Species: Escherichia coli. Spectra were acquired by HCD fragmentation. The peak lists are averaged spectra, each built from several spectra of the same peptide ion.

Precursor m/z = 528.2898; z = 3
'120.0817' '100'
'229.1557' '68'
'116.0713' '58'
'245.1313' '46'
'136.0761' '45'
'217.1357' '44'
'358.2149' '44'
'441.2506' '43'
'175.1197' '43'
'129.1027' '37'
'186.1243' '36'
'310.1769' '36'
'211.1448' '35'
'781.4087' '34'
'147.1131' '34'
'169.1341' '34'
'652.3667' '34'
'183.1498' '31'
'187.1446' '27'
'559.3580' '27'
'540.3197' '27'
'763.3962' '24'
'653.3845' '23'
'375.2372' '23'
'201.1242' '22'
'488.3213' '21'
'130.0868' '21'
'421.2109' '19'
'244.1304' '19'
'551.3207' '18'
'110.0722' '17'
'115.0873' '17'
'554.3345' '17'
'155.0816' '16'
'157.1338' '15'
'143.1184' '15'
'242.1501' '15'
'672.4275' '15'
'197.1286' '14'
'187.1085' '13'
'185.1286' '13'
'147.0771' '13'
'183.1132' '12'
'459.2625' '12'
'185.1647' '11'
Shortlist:
1. IPFLTVMETLQYK (99%)
Theoretical neutral mass: 1581.8477 Da; Backbone bonds with an ion: 7 of 12; Order not fixed by the main ion series: I1-P2, L4-M7, L10-Q11
Peaks accounted for: 120.0817 (imm F); 129.1027 (y1-H2O); 130.0868 (y1-NH3); 136.0761 (imm Y); 147.0771 (y2-NH3++); 147.1131 (y1); 183.1132 (int. TV-H2O); 183.1498 (a2); 201.1242 (int. TV); 211.1448 (b2); 217.1357 (int. PF-CO); 242.1501 (int. LQ); 245.1313 (int. PF); 310.1769 (y2); 358.2149 (b3); 421.2109 (y3-NH3); 459.2625 (int. PFLT); 551.3207 (y4); 554.3345 (b5-H2O); 652.3667 (y5); 763.3962 (y6-H2O); 781.4087 (y6)